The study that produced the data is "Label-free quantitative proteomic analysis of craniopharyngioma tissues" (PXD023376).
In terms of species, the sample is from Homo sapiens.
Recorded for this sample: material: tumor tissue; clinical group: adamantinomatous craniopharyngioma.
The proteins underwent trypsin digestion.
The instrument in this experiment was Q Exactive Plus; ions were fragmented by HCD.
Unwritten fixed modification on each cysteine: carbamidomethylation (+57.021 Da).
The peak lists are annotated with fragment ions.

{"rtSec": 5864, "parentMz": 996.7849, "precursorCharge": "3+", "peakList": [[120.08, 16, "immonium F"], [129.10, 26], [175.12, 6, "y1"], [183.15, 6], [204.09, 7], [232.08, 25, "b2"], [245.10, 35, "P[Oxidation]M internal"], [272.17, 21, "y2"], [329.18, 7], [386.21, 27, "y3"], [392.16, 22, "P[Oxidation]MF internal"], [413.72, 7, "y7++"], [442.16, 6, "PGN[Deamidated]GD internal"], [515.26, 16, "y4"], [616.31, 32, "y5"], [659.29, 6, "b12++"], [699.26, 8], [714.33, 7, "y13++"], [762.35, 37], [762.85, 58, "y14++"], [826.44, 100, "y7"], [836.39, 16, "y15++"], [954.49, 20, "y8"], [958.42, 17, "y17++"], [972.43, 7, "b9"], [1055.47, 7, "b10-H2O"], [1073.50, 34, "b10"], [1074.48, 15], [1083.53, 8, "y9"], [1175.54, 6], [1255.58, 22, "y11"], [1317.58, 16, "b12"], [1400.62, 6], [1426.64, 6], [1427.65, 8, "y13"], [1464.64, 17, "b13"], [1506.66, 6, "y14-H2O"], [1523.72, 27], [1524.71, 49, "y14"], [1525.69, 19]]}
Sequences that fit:
* ACKPDLSAETP[Oxidation]MFPGN[Deamidated]GDEQPLTENPR - possible, 60%
* ACKPDLSAETPM[Oxidation]FPGN[Deamidated]GDEQPLTENPR - unlikely, 35%
Localization is not certain.
From protein: Pro-opiomelanocortin (POMC, P01189)
Position in protein: 49-75